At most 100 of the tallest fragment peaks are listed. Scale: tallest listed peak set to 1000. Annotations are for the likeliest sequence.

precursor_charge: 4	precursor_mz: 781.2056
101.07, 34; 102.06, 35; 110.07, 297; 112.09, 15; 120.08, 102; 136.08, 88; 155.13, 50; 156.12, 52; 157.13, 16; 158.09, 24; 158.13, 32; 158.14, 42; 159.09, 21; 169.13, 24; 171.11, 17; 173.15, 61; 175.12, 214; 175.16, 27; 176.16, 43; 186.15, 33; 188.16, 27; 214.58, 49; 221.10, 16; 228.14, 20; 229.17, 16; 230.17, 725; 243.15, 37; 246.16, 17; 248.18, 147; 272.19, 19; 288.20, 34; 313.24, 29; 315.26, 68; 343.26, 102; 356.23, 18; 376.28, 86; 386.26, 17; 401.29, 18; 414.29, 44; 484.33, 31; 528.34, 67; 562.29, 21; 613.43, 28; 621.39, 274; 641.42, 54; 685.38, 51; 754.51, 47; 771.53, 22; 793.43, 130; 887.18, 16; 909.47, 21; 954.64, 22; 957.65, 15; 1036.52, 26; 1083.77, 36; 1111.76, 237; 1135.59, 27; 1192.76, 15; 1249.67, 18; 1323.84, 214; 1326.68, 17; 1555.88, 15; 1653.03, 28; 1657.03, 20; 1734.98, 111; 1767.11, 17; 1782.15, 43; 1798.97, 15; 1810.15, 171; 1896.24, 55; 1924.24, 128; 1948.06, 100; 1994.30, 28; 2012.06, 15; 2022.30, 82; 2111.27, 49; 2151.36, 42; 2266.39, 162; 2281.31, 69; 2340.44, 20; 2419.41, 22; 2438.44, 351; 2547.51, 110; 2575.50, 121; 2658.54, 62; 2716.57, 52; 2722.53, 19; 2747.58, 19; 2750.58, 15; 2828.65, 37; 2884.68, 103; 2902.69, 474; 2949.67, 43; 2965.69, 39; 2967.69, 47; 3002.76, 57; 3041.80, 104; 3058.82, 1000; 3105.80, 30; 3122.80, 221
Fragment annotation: 101.07: imm(Q), 102.06: imm(E), 110.07: imm(H), 112.09: imm(R-NH3), 158.09: y1-NH3, 175.12: y1, 230.17: intact tag, 288.20: y2, 315.26: a1, 343.26: b1, 401.29: y3, 414.29: b2, 484.33: y4-CH4SO, 528.34: b3, 613.43: a4, 621.39: y5-CH4SO, 641.42: b4, 685.38: y5, 754.51: b5, 793.43: y7-CH4SO, 1036.52: y9-CH4SO, 1083.77: a6, 1111.76: b6, 1135.59: y10-CH4SO, 1323.84: b8, 1734.98: y13-CH4SO, 1782.15: a10, 1798.97: y13, 1810.15: b10, 1994.30: a12, 2022.30: b12, 2419.41: b16-H2O
Possible identities:
#1 (+229.16)-IANLLK(+229.16)PDK(+229.16)EIVQDGDHM(+15.99)IIR (99%)
Chemical formula: C130[13C]12H240N33[15N]3O39S
Calculated monoisotopic mass: 3120.7938 Da
Bonds covered: 13 of 20
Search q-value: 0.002
Species: Homo sapiens
Neutral mass: 3120.793 Da
Order taken from the database: P7-D8, K9-E10, I11-V12, Q13-D16, H17-M18

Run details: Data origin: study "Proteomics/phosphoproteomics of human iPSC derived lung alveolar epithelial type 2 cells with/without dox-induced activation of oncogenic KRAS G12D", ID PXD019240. Sample organism: Homo sapiens. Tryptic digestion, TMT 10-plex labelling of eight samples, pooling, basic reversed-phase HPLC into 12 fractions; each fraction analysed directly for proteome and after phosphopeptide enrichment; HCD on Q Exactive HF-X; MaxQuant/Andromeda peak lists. Sample details: strain: iPSC line with NKX2-1 GFP and SFTPC tdTomato reporters; material: iPSC-derived alveolar epithelial type 2 cells; genotype: doxycycline-inducible KRAS G12D in AAVS1; extract: whole proteome; tmt mix: doxycycline vs vehicle. The protease here was trypsin. These spectra were measured on Q Exactive HF-X. Fragments with a clear isotope pattern were recalculated as singly charged ions.